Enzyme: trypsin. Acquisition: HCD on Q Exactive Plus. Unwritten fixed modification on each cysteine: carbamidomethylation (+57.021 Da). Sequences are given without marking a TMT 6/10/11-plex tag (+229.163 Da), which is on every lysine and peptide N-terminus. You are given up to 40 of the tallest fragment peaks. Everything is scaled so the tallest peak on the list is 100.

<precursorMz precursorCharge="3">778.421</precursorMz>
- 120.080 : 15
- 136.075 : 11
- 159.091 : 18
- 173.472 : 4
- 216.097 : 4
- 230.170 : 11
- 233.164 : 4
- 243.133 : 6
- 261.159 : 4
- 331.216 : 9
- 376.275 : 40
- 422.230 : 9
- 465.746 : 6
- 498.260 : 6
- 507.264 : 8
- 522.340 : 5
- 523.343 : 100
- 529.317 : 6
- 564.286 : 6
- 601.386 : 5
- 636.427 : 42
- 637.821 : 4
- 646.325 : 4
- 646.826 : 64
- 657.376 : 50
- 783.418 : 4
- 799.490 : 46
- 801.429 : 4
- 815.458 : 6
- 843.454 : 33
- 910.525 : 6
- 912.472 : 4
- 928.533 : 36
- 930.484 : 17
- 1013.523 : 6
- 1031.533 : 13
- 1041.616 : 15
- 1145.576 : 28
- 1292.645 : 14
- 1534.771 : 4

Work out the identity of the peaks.
120.080 = imm. F; 136.075 = imm. Y; 159.091 = imm. W; 216.097 = int. TN; 230.170 = cleaved tag; 233.164 = int. FL-CO; 243.133 = int. LE; 261.159 = int. FL; 331.216 = b1; 376.275 = y1; 523.343 = y2; 529.317 = b3; 636.427 = y3; 657.376 = b4; 799.490 = y4; 815.458 = a5; 843.454 = b5; 910.525 = y5-H2O; 912.472 = b6-H2O; 928.533 = y5; 930.484 = b6; 1013.523 = b7-H2O; 1031.533 = b7; 1041.616 = y6; 1145.576 = b8; 1292.645 = b9; 1534.771 = b11

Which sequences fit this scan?
TPTQWSTNFLEYLFK
Certainty: 0.99

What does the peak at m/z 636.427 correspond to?
Peak at m/z 636.427, assigned y3: the last 3 residues (LFK), charge 1+.